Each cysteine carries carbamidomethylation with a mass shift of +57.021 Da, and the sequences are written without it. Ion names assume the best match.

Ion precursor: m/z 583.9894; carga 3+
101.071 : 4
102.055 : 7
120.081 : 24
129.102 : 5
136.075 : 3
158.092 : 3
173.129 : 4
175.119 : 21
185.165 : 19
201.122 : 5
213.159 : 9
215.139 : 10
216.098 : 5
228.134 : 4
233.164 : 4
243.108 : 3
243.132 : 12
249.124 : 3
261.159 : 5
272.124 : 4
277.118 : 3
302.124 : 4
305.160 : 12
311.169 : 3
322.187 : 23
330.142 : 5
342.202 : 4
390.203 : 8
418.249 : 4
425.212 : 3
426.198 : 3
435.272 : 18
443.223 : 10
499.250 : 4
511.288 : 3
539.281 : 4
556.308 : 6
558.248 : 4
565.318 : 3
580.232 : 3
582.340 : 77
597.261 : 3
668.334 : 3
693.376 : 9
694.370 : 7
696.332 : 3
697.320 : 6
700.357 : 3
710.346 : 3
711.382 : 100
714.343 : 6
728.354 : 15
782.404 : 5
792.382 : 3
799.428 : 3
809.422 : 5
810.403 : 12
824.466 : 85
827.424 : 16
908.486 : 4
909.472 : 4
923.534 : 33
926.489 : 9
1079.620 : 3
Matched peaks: 175.119 [y1] | 322.187 [y2] | 435.272 [y3] | 582.340 [y4] | 711.382 [y5] | 824.466 [y6] | 923.534 [y7] | 1079.620 [y9] | 201.122 [b2] | 443.223 [b4] | 556.308 [b5] | 728.354 [b7] | 827.424 [b8] | 926.489 [b9] | 158.092 [y1-NH3] | 305.160 [y2-NH3] | 418.249 [y3-NH3] | 565.318 [y4-NH3] | 693.376 [y5-H2O] | 311.169 [b3-H2O] | 425.212 [b4-H2O] | 426.198 [b4-NH3] | 539.281 [b5-NH3] | 710.346 [b7-H2O] | 809.422 [b8-H2O] | 810.403 [b8-NH3] | 908.486 [b9-H2O] | 909.472 [b9-NH3] | 173.129 [a2] | 700.357 [a7] | 799.428 [a8] | 185.165 [int(VI-CO)] | 213.159 [int(VI)] | 215.139 [int(IE-CO)] | 216.098 [int(SQ)] | 228.134 [int(NL)] | 233.164 [int(FL-CO)] | 243.108 [int(QN)] | 243.132 [int(IE)] | 249.124 [int(EF-CO)] | 261.159 [int(FL)] | 272.124 [int(DGV)] | 277.118 [int(EF)] | 330.142 [int(SQN)] | 342.202 [int(VIE)] | 390.203 [int(IEF)] | 101.071 [imm(Q)] | 102.055 [imm(E)] | 120.081 [imm(F)]
Best candidate: LSQNLDGVVIEFLFR
Certainty: 0.99
Modifications: none; Formula: C81H128N20O23; Matched intensity: 91%; Cleavages seen: 12 of 14; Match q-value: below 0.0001; Protein: Protein EFR3 homolog B (Efr3b, Q6ZQ18); Residues: 642-656; Taxon: Mus musculus; Precursor neutral mass: 1748.946 Da

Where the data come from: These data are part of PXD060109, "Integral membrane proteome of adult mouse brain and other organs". The sample material stems from Mus musculus. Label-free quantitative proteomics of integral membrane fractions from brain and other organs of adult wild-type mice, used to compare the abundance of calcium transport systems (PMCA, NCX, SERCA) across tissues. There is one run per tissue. Digestion: trypsin.